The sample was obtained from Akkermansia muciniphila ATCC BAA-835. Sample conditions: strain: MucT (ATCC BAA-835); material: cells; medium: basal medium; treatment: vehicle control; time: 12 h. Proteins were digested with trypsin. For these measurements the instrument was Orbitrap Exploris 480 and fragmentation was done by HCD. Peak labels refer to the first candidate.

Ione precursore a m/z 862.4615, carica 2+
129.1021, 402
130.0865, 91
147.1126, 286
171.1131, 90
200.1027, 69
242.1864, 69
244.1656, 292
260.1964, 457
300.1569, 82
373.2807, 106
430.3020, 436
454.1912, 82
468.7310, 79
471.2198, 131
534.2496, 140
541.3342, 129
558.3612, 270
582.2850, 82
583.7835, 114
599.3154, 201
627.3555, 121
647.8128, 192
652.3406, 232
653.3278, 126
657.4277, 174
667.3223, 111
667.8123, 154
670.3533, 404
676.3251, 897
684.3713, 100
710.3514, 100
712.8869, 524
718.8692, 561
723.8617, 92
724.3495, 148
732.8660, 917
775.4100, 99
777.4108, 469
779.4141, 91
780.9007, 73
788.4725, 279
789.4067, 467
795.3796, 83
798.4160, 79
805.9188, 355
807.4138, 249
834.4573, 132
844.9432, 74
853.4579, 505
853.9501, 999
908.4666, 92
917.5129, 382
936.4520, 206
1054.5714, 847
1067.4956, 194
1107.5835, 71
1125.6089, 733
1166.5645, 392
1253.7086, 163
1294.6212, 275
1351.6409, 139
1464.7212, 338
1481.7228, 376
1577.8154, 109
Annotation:
- 147.1126: y1
- 260.1964: y2
- 373.2807: y3
- 430.3020: y4
- 558.3612: y5
- 657.4277: y6
- 788.4725: y7
- 917.5129: y8
- 1054.5714: y9
- 1125.6089: y10
- 1253.7086: y11
- 627.3555: y11++
- 684.3713: y12++
- 712.8869: y13++
- 777.4108: y14++
- 805.9188: y15++
- 171.1131: b2
- 300.1569: b3
- 471.2198: b5
- 599.3154: b6
- 670.3533: b7
- 807.4138: b8
- 936.4520: b9
- 468.7310: b9++
- 1067.4956: b10
- 534.2496: b10++
- 1166.5645: b11
- 583.7835: b11++
- 1294.6212: b12
- 647.8128: b12++
- 1351.6409: b13
- 676.3251: b13++
- 1464.7212: b14
- 732.8660: b14++
- 1577.8154: b15
- 789.4067: b15++
- 129.1021: y1-H2O
- 130.0865: y1-NH3
- 242.1864: y2-H2O
- 541.3342: y5-NH3
- 454.1912: b5-NH3
- 582.2850: b6-NH3
- 652.3406: b7-H2O
- 653.3278: b7-NH3
- 667.3223: b13-H2O++
- 667.8123: b13-NH3++
- 723.8617: b14-H2O++
- 724.3495: b14-NH3++
- 780.9007: b15-NH3++
- 779.4141: a8
- 853.4579: parent-H2O++
- 853.9501: parent-NH3++
Potential peptides:
* LGEGNKAHEMVQGLLK (confidence 0.99)
Modified residues: none
Elemental formula: C74H126N22O23S
Precursor error: -0.1 ppm
Matched intensity: 88%
Bond coverage: 15 of 15
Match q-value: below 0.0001
Taxon: Akkermansia muciniphila